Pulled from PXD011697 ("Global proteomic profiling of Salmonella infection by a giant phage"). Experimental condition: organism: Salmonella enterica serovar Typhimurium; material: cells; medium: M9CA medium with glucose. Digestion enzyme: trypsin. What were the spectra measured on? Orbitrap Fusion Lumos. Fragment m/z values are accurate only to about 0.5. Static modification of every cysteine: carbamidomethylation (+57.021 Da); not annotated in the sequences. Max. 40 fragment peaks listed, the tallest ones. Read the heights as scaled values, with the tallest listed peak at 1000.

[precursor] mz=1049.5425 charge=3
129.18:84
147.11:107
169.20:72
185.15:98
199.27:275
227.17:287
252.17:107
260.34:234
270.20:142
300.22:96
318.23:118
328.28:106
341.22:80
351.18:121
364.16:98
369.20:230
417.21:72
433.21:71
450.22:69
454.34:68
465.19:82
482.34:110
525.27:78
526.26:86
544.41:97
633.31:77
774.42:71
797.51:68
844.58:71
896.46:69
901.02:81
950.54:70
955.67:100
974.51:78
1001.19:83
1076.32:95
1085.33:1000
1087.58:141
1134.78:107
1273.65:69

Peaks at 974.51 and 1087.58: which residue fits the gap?
Here the gap is 113.07, a match for leucine or isoleucine (L/I) with its residue mass of 113.08.

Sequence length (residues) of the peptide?
Length: 29 residues.

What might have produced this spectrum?
LLTTDM[Oxidation]TSVPATVIGEEVADLSLRENDIK, probability 99%

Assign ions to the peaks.
129.18 (y1-H2O); 147.11 (y1); 199.27 (a2); 227.17 (b2); 260.34 (y2); 300.22 (a3); 328.28 (b3); 526.26 (b5-H2O); 844.58 (y15++); 901.02 (y16++); 974.51 (y8); 1001.19 (y18++); 1076.32 (y20-H2O++); 1085.33 (y20++); 1087.58 (y9); 1134.78 (y21++); 1273.65 (y11)

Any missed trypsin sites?
It contains 1, located after R24.

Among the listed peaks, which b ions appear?
b2 and b3.

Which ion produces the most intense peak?
The peak at m/z 1085.33 belongs to y20++, i.e. the last 20 residues (PATVIGEEVADLSLRENDIK), charge 2+.